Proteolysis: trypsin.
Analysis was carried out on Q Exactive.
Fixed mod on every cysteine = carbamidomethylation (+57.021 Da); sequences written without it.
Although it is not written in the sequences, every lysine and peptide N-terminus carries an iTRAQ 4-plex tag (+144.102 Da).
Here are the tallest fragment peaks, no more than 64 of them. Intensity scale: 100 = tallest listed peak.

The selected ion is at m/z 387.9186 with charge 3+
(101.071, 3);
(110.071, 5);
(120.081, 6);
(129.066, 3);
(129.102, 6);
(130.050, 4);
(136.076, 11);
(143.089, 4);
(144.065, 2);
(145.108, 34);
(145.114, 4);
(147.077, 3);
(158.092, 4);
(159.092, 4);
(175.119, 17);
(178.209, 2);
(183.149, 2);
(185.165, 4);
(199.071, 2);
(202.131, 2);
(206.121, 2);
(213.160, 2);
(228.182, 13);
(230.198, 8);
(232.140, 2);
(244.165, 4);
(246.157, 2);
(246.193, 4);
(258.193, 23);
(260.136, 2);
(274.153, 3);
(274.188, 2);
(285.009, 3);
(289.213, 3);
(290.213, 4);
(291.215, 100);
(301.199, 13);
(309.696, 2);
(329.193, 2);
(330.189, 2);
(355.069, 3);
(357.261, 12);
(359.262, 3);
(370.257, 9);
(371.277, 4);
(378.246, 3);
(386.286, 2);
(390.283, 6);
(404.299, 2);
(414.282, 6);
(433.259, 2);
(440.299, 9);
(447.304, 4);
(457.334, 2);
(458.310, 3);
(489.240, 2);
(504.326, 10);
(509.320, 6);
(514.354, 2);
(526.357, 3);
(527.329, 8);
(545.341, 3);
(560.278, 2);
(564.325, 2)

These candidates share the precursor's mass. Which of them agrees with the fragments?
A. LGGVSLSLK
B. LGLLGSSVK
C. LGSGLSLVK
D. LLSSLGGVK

D, LLSSLGGVK.

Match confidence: secure
Matched peaks: 291.215 is y1, 145.108 is whole tag, 258.193 is b1, 504.326 is y4, 440.299 is b3-H2O, 230.198 is a1, 527.329 is b4-H2O, 390.283 is y2, 371.277 is b2, 447.304 is y3, 545.341 is b4, 458.310 is b3, 274.188 is y1-NH3